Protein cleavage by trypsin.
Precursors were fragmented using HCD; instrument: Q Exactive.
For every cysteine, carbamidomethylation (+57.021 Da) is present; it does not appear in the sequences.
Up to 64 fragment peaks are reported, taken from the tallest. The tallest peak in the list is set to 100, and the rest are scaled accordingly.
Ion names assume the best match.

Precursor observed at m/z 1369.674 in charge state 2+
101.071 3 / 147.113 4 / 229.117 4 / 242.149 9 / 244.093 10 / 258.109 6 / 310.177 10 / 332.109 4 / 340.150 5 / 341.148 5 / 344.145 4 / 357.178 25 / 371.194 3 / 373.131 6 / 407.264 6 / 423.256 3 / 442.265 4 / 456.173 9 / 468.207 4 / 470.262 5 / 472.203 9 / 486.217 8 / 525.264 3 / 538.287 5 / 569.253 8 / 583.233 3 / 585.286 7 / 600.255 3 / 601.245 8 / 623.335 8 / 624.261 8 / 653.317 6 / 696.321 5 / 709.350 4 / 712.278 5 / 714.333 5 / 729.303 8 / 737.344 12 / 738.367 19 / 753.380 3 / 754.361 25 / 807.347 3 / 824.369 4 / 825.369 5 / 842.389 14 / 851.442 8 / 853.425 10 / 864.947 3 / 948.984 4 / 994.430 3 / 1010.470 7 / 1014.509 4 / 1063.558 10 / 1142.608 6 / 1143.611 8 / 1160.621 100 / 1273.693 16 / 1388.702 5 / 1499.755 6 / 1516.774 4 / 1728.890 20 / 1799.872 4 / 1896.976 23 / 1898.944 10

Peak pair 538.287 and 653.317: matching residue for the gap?
Observed 115.030, residue mass 115.027, matched to aspartate (D).

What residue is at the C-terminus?
Lysine, written K.

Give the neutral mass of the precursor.
2737.333 Da, found by subtracting 1.00728 from the m/z and multiplying the difference by 2.

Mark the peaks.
[(101.07, "immonium Q"), (147.11, "y_1"), (229.12, "int(DL)"), (242.15, "b_2"), (244.09, "int(QD)"), (258.11, "int(QE)"), (310.18, "y_2"), (332.11, "int(TDD)"), (340.15, "b_3-NH3"), (341.15, "int(PDQ)"), (344.15, "int(DLD)"), (357.18, "b_3"), (407.26, "int(PPLV)"), (423.26, "y_3"), (442.27, "a_4"), (456.17, "int(PDQD)"), (470.26, "b_4"), (472.20, "int(QDLD)"), (486.22, "int(LDQE)"), (538.29, "y_4"), (569.25, "int(PDQDL)"), (585.29, "b_5"), (623.34, "int(PPLVTD)"), (624.26, "int(PAPDQD)"), (653.32, "y_5"), (696.32, "b_6-NH3"), (737.34, "y_6-NH3"), (754.36, "y_6"), (824.37, "b_7-H2O"), (825.37, "b_7-NH3"), (842.39, "b_7"), (853.43, "y_7"), (864.95, "y_15^2"), (948.98, "y_17^2"), (1010.47, "b_9"), (1063.56, "y_9"), (1142.61, "y_10-H2O"), (1143.61, "y_10-NH3"), (1160.62, "y_10"), (1273.69, "y_11"), (1499.76, "y_13-NH3"), (1516.77, "y_13"), (1728.89, "y_15"), (1799.87, "y_16"), (1896.98, "y_17")]

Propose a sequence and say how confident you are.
{"LQDLDQEPAPDQDLPPLVTDDIYK": 0.99}

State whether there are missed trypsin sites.
No missed sites.

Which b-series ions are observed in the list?
b2, b3, b4, b5, b7 and b9.

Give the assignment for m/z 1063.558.
You are looking at y_9 at m/z 1063.558, which corresponds to the last 9 residues (PLVTDDIYK), charge 1+.

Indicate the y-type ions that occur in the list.
y1, y2, y3, y4, y5, y6, y7, y9, y10, y11, y13, y15, y16 and y17.